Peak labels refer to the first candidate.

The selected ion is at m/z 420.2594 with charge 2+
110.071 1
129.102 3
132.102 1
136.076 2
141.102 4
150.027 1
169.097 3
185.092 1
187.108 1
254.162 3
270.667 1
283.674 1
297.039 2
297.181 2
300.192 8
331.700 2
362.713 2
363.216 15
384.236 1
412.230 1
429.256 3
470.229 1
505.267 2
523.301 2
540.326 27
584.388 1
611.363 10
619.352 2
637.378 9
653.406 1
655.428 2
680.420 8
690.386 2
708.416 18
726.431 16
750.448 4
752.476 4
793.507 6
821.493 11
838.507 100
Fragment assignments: y1 = 132.10; b2 = 185.09; b5(2+) = 270.67; y3 = 300.19; b5-17 = 523.30; b5 = 540.33; y5 = 584.39; b6 = 637.38; y6 = 655.43; a7 = 680.42; b7 = 708.42; y7 = 752.48
Candidates, best first:
1. SPAKRPAL - 0.95
Modified residues: none
Chemical formula: C37H66N12O10
Matched intensity: 29%
Bond coverage: 6 of 7
Precursor neutral mass: 838.504 Da

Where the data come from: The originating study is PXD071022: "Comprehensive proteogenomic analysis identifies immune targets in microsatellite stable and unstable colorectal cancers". Sampled organism(s): Homo sapiens. Experimental condition: material: primary tumor tissue (colon); clinical group: colorectal adenocarcinoma; extract: HLA class I peptides (W6/32 immunoprecipitation). Digestion: none; peptides measured without protease treatment. Data acquired on Orbitrap Ascend.